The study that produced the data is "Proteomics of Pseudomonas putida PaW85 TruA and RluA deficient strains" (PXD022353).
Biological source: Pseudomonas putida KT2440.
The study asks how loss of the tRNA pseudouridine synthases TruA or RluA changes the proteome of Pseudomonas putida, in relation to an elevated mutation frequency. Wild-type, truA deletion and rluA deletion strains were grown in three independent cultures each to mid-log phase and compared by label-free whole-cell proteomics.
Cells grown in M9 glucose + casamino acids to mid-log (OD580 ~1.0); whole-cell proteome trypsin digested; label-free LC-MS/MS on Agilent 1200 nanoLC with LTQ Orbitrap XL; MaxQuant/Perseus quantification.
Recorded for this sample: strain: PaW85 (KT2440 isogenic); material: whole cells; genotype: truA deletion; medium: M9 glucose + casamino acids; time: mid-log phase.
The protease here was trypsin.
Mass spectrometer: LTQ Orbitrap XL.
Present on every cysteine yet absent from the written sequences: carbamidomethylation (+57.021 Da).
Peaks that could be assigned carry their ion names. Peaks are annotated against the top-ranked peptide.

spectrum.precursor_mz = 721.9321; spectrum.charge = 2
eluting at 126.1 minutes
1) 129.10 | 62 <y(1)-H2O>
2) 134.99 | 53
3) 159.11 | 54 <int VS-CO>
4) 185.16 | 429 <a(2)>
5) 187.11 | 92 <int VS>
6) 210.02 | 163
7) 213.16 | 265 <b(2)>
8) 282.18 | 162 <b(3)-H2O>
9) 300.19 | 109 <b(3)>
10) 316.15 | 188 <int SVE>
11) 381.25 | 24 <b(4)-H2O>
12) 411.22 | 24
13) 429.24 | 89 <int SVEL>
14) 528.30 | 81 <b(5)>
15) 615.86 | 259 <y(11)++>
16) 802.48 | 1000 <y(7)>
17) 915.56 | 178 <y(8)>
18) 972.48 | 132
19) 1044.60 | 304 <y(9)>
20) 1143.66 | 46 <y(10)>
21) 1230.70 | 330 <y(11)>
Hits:
  LVSVELPTTISRK: 90%
Modified residues: none; Monoisotopic mass: 1441.8504 Da; Matched intensity: 91%; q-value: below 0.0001; Source protein: Elongation factor P (efp, Q88LS0); Protein positions: 122-134; Organism: Pseudomonas putida; Observed mass: 1441.850 Da